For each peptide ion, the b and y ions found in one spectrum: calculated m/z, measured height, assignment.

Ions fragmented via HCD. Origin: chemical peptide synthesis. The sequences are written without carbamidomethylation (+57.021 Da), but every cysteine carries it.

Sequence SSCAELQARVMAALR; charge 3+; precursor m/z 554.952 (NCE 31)
788.4083|5 "y14(2+)"
744.8923|77 "y13(2+)"
664.8770|100 "y12(2+)"
660.3862|2 "y6"
629.3585|60 "y11(2+)"
564.8372|40 "y10(2+)"
508.2951|14 "y9(2+)"
444.2658|6 "y8(2+)"
430.2773|2 "y4"
335.1020|2 "b3"
288.2030|1 "y2"
175.1190|13 "y1"
175.0713|9 "b2"

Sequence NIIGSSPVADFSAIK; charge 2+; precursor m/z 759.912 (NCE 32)
1291.6892|35 "y13"
1188.5895|2 "b12"
1178.6052|60 "y12"
1121.5837|14 "y11"
1034.5516|17 "y10"
947.5197|55 "y9"
850.4669|4 "y8"
751.3985|17 "y7"
680.3614|13 "y6"
646.3483|4 "y13(2+)"
565.3344|18 "y5"
517.7795|3 "y10(2+)"
485.2718|3 "b5"
474.2635|14 "y9(2+)"
418.2660|13 "y4"
398.2398|5 "b4"
341.2183|25 "b3"
331.2340|5 "y3"
260.1969|12 "y2"
228.1343|100 "b2"
147.1128|15 "y1"

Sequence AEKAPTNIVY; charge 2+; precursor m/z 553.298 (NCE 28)
1034.5516|1 "y9"
924.5149|16 "b9"
905.5091|7 "y8"
825.4465|97 "b8"
777.4141|2 "y7"
712.3624|100 "b7"
706.3770|2 "y6"
598.3195|3 "b6"
508.2766|1 "y4"
497.2718|7 "b5"
462.7611|4 "b9(2+)"
413.2269|40 "b8(2+)"
400.2191|11 "b4"
394.2336|1 "y3"
356.6848|21 "b7(2+)"
329.1819|3 "b3"
281.1496|38 "y2"
201.0870|7 "b2"
182.0812|43 "y1"

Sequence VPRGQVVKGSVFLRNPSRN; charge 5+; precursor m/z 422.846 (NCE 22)
687.8837|21 "y12(2+)"
637.3780|19 "b6"
623.8362|37 "y11(2+)"
595.3254|6 "y10(2+)"
586.6638|26 "y16(3+)"
554.3353|16 "b11(2+)"
551.8094|36 "y9(2+)"
546.6581|10 "b15(3+)"
538.3096|18 "b5"
504.8011|24 "b10(2+)"
502.2752|100 "y8(2+)"
491.9477|9 "y13(3+)"
458.9249|13 "y12(3+)"
428.7410|42 "y7(2+)"
335.1859|7 "y8(3+)"
269.6584|4 "b5(2+)"
237.1270|10 "y4(2+)"
197.1284|8 "b2"
133.0608|33 "y1"

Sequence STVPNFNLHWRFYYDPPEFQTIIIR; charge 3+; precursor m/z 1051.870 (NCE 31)
1940.9078|2 "b15"
1491.7842|3 "y12"
1433.7268|29 "y22(2+)"
1433.7030|29 "b23(2+)"
1385.2004|3 "y21(2+)"
1328.7208|7 "y11"
1328.1790|3 "y20(2+)"
1254.6448|5 "y19(2+)"
1213.6940|100 "y10"
1197.6233|5 "y18(2+)"
1141.0813|7 "y17(2+)"
1116.6411|12 "y9"
1072.5519|7 "y16(2+)"
1019.5884|4 "y8"
1010.5054|2 "b9"
979.5121|4 "y15(2+)"
970.9576|11 "b15(2+)"
913.4441|2 "b14(2+)"
890.5458|6 "y7"
831.9124|2 "b13(2+)"
750.3807|2 "b12(2+)"
743.4774|3 "y6"
615.4188|1 "y5"
607.3506|42 "y10(2+)"
558.8242|4 "y9(2+)"
401.2871|2 "y3"
189.0870|13 "b2"
175.1190|5 "y1"

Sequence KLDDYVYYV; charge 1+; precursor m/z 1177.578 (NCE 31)
1060.4985|36 "b8"
897.4352|67 "b7"
734.3719|100 "b6"
635.3035|74 "b5"
472.2402|56 "b4"
357.2133|53 "b3"
281.1496|8 "y2"
242.1863|4 "b2"

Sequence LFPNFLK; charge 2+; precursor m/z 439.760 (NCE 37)
765.4294|4 "y6"
618.3610|100 "y5"
521.3082|36 "y4"
472.2554|23 "b4"
407.2653|46 "y3"
309.6841|15 "y5(2+)"
261.1598|15 "b2"
261.1577|15 "y4(2+)"
260.1969|32 "y2"
147.1128|38 "y1"

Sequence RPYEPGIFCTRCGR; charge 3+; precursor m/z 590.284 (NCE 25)
960.4938|5 "b8"
813.4254|16 "b7"
806.8716|100 "y13(2+)"
797.8663|9 "b13(2+)"
758.3452|4 "y12(2+)"
700.3413|21 "b6"
689.3403|3 "b11(2+)"
676.8135|5 "y11(2+)"
612.2922|61 "y10(2+)"
546.2671|36 "b4"
417.2245|6 "b3"
407.2163|3 "b7(2+)"
392.1711|3 "y3"
325.1636|5 "y5(2+)"
254.1611|3 "b2"
175.1190|7 "y1"

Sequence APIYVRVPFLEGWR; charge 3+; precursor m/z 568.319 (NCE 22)
1156.6877|1 "b10"
1043.6036|1 "b9"
1003.5359|1 "y8"
904.4676|4 "y7"
816.4565|10 "y13(2+)"
807.4148|2 "y6"
799.4825|4 "b7"
767.9301|85 "y12(2+)"
711.3881|100 "y11(2+)"
700.4141|1 "b6"
671.8795|1 "b12(2+)"
660.3464|6 "y5"
643.3688|3 "b11(2+)"
629.8564|35 "y10(2+)"
580.3222|11 "y9(2+)"
578.8475|6 "b10(2+)"
547.2623|11 "y4"
544.3130|5 "b5"
522.3055|6 "b9(2+)"
502.2716|1 "y8(2+)"
452.7374|10 "y7(2+)"
448.7713|2 "b8(2+)"
445.2445|6 "b4"
418.2197|6 "y3"
400.2449|8 "b7(2+)"
361.1983|1 "y2"
350.7107|3 "b6(2+)"
330.6768|3 "y5(2+)"
282.1812|18 "b3"
274.1348|1 "y4(2+)"
175.1190|1 "y1"
169.0972|40 "b2"

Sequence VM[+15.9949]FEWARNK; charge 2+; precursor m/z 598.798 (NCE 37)
1050.4825|25 "b8"
950.4843|100 "y7"
803.4158|40 "y6"
674.3733|53 "y5"
549.2635|10 "y8(2+)"
488.2939|20 "y4"
475.7458|10 "y7(2+)"
417.2568|8 "y3"
402.2116|3 "y6(2+)"
394.1795|5 "b3"
261.1557|4 "y2"
247.1111|34 "b2"
147.1128|20 "y1"

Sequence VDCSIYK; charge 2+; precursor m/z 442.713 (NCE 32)
785.3498|100 "y6"
670.3229|54 "y5"
510.2922|18 "y4"
462.1653|1 "b4"
423.2602|8 "y3"
375.1333|2 "b3"
335.6651|2 "y5(2+)"
310.1761|82 "y2"
215.1026|19 "b2"
147.1128|27 "y1"

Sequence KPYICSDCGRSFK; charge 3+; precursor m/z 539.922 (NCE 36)
1229.5402|37 "y10"
1116.4561|100 "y9"
956.4254|57 "y8"
869.3934|32 "y7"
754.3665|61 "y6"
745.3318|21 "y12(2+)"
662.3331|18 "b5"
615.2737|41 "y10(2+)"
558.7317|61 "y9(2+)"
502.3024|19 "b4"
377.6869|22 "y6(2+)"
226.1550|27 "b2"
147.1128|68 "y1"

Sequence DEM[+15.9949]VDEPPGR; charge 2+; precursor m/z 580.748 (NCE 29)
916.4193|11 "y8"
769.3839|47 "y7"
735.2502|2 "b6"
670.3155|82 "y6"
606.2076|5 "b5"
555.2885|36 "y5"
491.1806|9 "b4"
458.7133|15 "y8(2+)"
426.2459|100 "y4"
392.1122|55 "b3"
329.1932|11 "y3"
245.0768|15 "b2"
232.1404|3 "y2"
175.1190|4 "y1"

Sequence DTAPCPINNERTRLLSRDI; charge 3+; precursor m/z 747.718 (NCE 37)
1013.0366|6 "y17(2+)"
977.5180|73 "y16(2+)"
928.9916|24 "y15(2+)"
848.9763|73 "y14(2+)"
743.9079|11 "y12(2+)"
716.4301|19 "y6"
686.8864|6 "y11(2+)"
603.3461|12 "y5"
565.3436|15 "y9(2+)"
490.2620|12 "y4"
487.2931|5 "y8(2+)"
385.1718|6 "b4"
288.1190|10 "b3"
217.0819|100 "b2"